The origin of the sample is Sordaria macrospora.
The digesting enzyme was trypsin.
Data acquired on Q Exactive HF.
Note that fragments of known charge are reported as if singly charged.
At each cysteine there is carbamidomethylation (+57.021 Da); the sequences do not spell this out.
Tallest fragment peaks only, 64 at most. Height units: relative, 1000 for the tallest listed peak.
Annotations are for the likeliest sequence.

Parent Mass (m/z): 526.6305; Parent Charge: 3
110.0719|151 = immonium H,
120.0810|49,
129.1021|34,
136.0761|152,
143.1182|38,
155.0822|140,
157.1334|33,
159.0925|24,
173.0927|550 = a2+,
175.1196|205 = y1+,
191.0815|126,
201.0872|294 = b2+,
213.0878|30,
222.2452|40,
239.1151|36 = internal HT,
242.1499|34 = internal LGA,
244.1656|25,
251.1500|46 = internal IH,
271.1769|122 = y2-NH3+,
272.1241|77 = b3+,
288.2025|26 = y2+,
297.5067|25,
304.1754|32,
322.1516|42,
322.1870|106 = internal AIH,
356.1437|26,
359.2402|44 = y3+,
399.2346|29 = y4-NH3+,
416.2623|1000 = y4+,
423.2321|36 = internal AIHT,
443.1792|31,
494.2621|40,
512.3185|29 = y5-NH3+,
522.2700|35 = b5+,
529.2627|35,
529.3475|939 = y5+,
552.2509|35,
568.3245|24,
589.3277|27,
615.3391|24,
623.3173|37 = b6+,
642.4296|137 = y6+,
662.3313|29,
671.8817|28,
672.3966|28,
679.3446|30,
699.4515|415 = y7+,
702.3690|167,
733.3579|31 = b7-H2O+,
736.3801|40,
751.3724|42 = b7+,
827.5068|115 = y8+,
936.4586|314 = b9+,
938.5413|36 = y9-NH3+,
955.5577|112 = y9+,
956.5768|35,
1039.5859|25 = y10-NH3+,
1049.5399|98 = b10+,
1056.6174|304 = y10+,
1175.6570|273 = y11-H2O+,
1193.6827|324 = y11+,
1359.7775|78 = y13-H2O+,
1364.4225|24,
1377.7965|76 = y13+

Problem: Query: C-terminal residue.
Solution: R = arginine.

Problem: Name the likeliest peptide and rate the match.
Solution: AEAIHTQQGLLGALR (confidence 0.99)